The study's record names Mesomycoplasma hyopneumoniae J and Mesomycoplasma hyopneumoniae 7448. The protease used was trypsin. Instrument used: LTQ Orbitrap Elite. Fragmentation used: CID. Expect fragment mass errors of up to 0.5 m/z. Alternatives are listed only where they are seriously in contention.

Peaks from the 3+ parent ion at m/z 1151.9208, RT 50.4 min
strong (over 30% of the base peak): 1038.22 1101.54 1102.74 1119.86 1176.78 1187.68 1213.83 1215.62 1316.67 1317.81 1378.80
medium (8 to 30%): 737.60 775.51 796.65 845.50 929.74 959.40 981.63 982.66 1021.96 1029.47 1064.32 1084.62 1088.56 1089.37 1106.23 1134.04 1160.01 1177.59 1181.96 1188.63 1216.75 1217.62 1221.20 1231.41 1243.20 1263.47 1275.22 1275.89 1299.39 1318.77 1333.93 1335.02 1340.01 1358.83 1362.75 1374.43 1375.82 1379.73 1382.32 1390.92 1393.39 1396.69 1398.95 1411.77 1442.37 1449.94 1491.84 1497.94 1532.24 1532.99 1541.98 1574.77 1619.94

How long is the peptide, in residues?
Peptide length = 29 residues.

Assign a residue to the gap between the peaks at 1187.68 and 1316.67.
That is a gap of 128.99, so it matches glutamate (E) (residue mass 129.04).

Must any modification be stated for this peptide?
None.

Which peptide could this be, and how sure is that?
FDQLRGQNEVEKFLEELYNPTQTSQSPQK
Match confidence: 85%
Next best: anything else - 15%

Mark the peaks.
1101.54 (y10) | 1215.62 (y11) | 1378.80 (y12) | 1316.67 (b11) | 1102.74 (y10 13C) | 1187.68 (b10) | 1119.86 (b18 2+) | 1317.81 (b11 13C) | 1379.73 (y12 13C) | 1134.04 (y19 2+) | 1491.84 (y13) | 1216.75 (y11 13C) | 796.65 (b13 2+) | 1541.98 (b26 2+) | 1390.92 (b23 2+) | 1188.63 (b10 13C) | 1088.56 (b9) | 845.50 (b7) | 775.51 (y7) | 1532.24 (y26 2+) | 1089.37 (b9 13C) | 1084.62 (y10-NH3)

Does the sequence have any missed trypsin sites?
2, after R5 and K12.

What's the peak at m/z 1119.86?
m/z 1119.86 is assigned as b18 2+, that is, the first 18 residues (FDQLRGQNEVEKFLEELY), charge 2+.

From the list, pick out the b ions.
b7, b9, b10, b11, b13, b18, b23 and b26.